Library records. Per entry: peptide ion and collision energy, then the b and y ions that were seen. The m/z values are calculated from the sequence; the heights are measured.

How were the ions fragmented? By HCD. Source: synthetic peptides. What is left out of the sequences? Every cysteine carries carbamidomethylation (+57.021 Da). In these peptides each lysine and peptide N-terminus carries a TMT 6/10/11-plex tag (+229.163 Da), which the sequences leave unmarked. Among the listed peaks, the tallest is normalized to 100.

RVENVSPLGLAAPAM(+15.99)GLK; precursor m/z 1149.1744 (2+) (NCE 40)
(376.2757,100) (y1)
(386.2713,30) (b1)
(485.3397,7) (b2)
(489.3598,23) (y2)
(546.3813,57) (y3)
(591.3456,25) (b9²⁺)
(614.3823,30) (b3)
(647.8876,17) (b10²⁺)
(683.4062,28) (b11²⁺)
(693.4167,2) (y4)
(718.9248,8) (b12²⁺)
(728.4252,21) (b4)
(767.4512,3) (b13²⁺)
(785.4654,7) (y14²⁺)
(827.4937,10) (b5)
(861.5065,9) (y6)
(914.5257,15) (b6)
(932.5436,5) (y7)
(1003.5807,3) (y8)
(1124.6625,9) (b8)
(1181.6840,15) (b9)
(1294.7681,12) (b10)
(1365.8052,15) (b11)
(1436.8423,14) (b12)
(1604.9321,3) (b14)

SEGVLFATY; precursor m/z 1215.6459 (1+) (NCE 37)
(182.0812,1) (y1)
(283.1288,2) (y2)
(317.2022,13) (b1)
(446.2448,26) (b2)
(503.2663,76) (b3)
(602.3347,100) (b4)
(715.4188,66) (b5)
(862.4872,28) (b6)
(933.5243,10) (b7)
(1034.5720,1) (b8)

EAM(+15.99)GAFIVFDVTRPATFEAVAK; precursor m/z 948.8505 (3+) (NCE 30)
(359.2128,35) (b1)
(376.2757,26) (y1)
(430.2499,14) (b2)
(447.3128,30) (y2)
(546.3813,5) (y3)
(577.2853,8) (b3)
(617.4184,19) (y4)
(659.8876,5) (y10²⁺)
(705.3439,11) (b5)
(710.4115,6) (y11²⁺)
(746.4610,6) (y5)
(759.9457,100) (y12²⁺)
(817.4592,7) (y13²⁺)
(841.9423,16) (b13²⁺)
(852.4123,9) (b6)
(890.9934,7) (y14²⁺)
(893.5294,8) (y6)
(940.5276,15) (y15²⁺)
(965.4964,11) (b7)
(994.5771,5) (y7)
(997.0696,8) (y16²⁺)
(1064.5648,9) (b8)
(1070.6039,10) (y17²⁺)
(1106.1224,10) (y18²⁺)
(1114.5667,7) (b18²⁺)
(1134.6332,25) (y19²⁺)
(1162.6670,53) (y9)
(1199.6194,10) (b20²⁺)
(1235.1379,7) (b21²⁺)
(1243.6694,11) (y21²⁺)
(1326.6602,23) (b10)
(1425.7285,4) (b11)